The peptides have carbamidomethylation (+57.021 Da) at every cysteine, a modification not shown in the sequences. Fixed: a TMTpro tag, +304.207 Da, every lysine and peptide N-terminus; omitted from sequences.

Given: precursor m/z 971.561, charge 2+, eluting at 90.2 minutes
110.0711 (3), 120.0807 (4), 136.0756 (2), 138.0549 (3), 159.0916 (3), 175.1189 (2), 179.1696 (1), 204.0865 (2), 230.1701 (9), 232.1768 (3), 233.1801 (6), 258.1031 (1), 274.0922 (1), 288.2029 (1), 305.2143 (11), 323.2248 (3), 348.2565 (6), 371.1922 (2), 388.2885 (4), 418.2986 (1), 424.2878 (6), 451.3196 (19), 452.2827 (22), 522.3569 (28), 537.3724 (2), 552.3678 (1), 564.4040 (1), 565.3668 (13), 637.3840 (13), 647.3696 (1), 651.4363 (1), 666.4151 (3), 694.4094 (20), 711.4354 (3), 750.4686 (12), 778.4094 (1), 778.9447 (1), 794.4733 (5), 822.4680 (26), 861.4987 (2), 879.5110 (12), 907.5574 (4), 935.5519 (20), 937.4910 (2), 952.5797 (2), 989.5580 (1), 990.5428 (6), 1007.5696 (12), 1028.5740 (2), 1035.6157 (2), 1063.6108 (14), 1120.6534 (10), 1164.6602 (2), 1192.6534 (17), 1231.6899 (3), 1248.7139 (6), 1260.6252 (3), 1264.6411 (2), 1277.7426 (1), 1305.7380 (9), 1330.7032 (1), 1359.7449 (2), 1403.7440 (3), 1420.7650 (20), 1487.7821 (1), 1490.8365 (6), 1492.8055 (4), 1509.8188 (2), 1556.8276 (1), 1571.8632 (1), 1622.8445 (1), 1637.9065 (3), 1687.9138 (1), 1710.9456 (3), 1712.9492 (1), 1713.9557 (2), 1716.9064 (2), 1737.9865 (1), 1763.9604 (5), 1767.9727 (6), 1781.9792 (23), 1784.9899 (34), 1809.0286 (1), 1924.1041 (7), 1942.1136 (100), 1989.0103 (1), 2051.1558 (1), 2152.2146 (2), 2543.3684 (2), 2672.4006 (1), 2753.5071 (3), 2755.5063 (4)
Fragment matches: imm(F) 120.0807; cleaved tag 305.2143; int. LEQ 371.1922; a_1 424.2878; y_1 451.3196; b_1 452.2827; y_2 522.3569; a_2 537.3724; b_2 565.3668; y_3 637.3840; a_3 666.4151; b_3 694.4094; y_4 750.4686; a_4 794.4733; b_4 822.4680; y_5-H2O 861.4987; y_5 879.5110; a_5 907.5574; b_5 935.5519; y_6-H2O 989.5580; y_6-NH3 990.5428; y_6 1007.5696; a_6 1035.6157; b_6 1063.6108; y_7 1120.6534; a_7 1164.6602; b_7 1192.6534; y_8-NH3 1231.6899; y_8 1248.7139; a_8 1277.7426; b_8 1305.7380; y_9-H2O 1359.7449; b_9-NH3 1403.7440; b_9 1420.7650; y_10 1490.8365; precursor 1942.1136
Candidate peptides: {"FLEQLQELDAK": "very strong"}
PTMs: only the fixed ones; Formula: C76[13C]14H146N16[15N]4O26; Monoisotopic mass: 1941.1068 Da; Matched intensity: 70%; Bonds covered: 10 of 10; Source protein: Vacuolar protein sorting-associated protein 52 homolog (Vps52, O55166); Location: 195-205; Neutral mass: 1941.107 Da

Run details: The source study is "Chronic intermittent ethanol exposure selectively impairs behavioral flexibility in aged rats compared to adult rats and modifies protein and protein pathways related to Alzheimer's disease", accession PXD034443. The sample under study is from Rattus norvegicus. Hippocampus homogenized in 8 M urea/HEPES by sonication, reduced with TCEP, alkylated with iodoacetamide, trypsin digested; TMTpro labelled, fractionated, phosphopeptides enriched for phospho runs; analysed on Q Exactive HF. Conditions of this sample: material: hippocampus; time: aged (70 weeks old at start); tmt mix: ethanol gavage and water gavage rats; fraction: 17. Protein digestion was performed with trypsin. Instrument used: Q Exactive HF.